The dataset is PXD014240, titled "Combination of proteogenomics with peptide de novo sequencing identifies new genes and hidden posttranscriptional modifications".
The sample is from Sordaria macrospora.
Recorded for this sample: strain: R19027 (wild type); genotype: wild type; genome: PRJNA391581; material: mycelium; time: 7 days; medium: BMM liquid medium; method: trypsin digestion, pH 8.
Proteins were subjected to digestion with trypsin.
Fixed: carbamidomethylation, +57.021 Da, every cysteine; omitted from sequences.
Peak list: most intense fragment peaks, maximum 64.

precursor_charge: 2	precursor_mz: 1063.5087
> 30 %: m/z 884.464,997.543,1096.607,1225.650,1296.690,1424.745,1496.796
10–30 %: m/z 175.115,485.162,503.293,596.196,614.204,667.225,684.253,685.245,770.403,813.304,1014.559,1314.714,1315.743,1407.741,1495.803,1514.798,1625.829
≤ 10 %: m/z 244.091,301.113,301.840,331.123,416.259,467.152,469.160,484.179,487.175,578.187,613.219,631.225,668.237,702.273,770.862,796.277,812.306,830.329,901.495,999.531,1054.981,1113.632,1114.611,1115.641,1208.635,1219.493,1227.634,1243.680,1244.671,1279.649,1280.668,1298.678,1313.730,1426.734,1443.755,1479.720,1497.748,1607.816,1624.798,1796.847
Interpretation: none found
Measured neutral mass: 2125.003 Da